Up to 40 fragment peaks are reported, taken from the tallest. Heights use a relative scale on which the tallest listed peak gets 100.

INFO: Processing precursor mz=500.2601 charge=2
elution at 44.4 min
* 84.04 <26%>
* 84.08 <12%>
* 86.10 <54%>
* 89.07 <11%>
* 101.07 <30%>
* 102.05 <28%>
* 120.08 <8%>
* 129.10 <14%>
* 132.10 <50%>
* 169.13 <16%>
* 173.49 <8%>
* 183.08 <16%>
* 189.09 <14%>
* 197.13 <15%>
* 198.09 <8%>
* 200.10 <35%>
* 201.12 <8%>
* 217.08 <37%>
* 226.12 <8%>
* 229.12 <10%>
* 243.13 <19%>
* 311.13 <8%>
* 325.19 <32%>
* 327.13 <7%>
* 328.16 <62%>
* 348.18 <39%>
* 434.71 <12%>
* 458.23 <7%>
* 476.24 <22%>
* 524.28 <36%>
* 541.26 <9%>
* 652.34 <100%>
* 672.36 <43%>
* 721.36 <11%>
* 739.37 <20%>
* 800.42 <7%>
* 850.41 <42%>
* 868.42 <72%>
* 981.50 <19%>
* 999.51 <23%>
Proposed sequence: AQQPVQSEL [high, 99%]
Elemental formula: C42H70N12O16 | Precursor error: +2.4 ppm
Ion assignments: b6 at 652.34, b8 at 868.42, b3 at 328.16, imm. L/I at 86.10, y1 at 132.10, y6 at 672.36, b8-H2O at 850.41, y3 at 348.18, internal SE at 217.08, b5 at 524.28, b2 at 200.10, internal QPV at 325.19, imm. Q at 101.07, imm. E at 102.05, precursor at 999.51, y4 at 476.24, b7 at 739.37, y2-H2O at 243.13, b2-NH3 at 183.08, internal PV-CO at 169.13, internal PV at 197.13, internal SE-CO at 189.09, b7-H2O at 721.36, internal PVQSE at 541.26, b3-NH3 at 311.13, internal QP at 226.12, y4-H2O at 458.23, y7 at 800.42

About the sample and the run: The sample derives from Homo sapiens. The sample: run type: fraction series; strain: SK-N-MC expressing HLA-A*02:01; material: cells; health: Ewing sarcoma; treatment: untreated; extract: HLA class I peptides (bb7.2 immunoprecipitation); fraction: 2. The peptides were analyzed without enzymatic digestion. Measured on Orbitrap Fusion.